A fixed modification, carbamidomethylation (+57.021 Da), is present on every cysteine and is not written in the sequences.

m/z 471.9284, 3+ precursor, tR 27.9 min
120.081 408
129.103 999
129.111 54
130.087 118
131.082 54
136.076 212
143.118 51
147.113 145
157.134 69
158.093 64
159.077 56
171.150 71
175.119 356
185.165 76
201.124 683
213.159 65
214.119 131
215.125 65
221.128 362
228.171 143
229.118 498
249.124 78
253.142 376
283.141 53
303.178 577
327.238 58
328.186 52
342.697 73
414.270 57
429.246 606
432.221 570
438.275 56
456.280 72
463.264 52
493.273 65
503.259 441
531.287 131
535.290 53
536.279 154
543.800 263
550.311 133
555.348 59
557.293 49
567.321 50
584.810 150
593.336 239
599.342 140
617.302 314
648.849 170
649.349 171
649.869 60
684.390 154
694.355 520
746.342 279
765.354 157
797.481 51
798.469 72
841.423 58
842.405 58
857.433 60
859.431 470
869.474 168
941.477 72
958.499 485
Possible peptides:
1. KQAKVLENAEGAR (90%)
Mods: none
Precursor error: -7.2 ppm
Cleavages seen: 9 of 12
Measured neutral mass: 1412.763 Da
Stretches of unproven order: K1-A3, G11-A12
Assigned peaks:
ion	m/z
y1	175.119
y3	303.178
y4	432.221
y5	503.259
y6	617.302
y7	746.342
y8	859.431
y9	958.499
y10^2+	543.800
y1-NH3	158.093
y8-H2O	841.423
y8-NH3	842.405
y9-NH3	941.477
y10-NH3^2+	535.290

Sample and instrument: The sample was prepared from Homo sapiens. Fragmentation = HCD.